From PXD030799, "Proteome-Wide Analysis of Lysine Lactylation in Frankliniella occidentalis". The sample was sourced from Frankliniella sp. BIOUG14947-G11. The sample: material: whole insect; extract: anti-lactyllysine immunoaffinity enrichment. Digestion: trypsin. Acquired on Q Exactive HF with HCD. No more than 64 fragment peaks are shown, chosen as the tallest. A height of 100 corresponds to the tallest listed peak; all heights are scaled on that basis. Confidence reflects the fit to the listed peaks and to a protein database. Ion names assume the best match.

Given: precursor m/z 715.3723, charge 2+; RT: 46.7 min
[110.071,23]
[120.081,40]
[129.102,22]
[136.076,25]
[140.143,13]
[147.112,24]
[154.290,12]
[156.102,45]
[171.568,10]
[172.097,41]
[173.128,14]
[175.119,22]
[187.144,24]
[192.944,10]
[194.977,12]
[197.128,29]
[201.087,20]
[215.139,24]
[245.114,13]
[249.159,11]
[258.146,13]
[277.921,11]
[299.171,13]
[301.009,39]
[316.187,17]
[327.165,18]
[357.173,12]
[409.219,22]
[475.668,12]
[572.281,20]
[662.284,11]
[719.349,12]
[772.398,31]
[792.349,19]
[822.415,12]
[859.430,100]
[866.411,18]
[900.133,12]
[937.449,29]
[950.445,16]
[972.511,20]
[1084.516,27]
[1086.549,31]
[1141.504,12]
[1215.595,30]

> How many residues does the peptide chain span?
It has 11 residues.

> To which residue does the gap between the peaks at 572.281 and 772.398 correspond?
Between the peaks lies a gap of 200.117, matching lysine (K) with lactylation, for which the residue mass is 200.116.

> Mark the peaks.
175.119 y1
409.219 y3
572.281 y4
772.398 y5
859.430 y6
972.511 y7
1086.549 y8
1215.595 y9
215.139 b2
197.128 b2-H2O
187.144 a2
316.187 a3
120.081 Imm-F
136.076 Imm-Y

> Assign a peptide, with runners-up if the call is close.
LTENLSK[Lactyl]YSFR
Confidence: high, 90%